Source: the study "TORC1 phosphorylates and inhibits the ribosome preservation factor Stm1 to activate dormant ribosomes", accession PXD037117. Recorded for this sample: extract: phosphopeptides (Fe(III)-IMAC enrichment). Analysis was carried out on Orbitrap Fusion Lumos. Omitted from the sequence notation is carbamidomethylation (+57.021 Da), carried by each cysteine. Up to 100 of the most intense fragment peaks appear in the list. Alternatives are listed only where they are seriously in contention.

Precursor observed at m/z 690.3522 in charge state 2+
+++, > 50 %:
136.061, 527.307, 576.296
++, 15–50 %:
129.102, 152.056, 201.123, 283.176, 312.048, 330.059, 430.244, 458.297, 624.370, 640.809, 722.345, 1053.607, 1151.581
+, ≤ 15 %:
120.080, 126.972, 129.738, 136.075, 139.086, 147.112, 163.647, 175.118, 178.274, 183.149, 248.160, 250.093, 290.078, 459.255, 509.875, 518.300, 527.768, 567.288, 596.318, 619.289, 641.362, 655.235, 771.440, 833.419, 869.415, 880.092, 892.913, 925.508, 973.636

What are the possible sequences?
  DIPGKFPS[+79.9663]PLTK, firm

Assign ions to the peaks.
576.296 [y10++], 201.123 [a2], 624.370 [y6-H3PO4], 1151.581 [y10], 283.176 [PGK internal], 1053.607 [y10-H3PO4], 430.244 [PGKF internal], 458.297 [y4], 129.102 [y1-H2O], 722.345 [y6], 641.362 [precursor-H3PO4++], 771.440 [y7-H3PO4], 248.160 [y2], 120.080 [imm. F], 527.768 [y9++], 147.112 [y1], 869.415 [y7], 567.288 [y10-H2O++]

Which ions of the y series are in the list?
y1, y2, y4, y6, y7, y9 and y10.

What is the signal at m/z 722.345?
Ion: y6. m/z: 722.345. Corresponds to the last 6 residues (PSPLTK), charge 1+.

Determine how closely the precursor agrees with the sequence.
+0.1 ppm, based on a calculated m/z of 690.3522.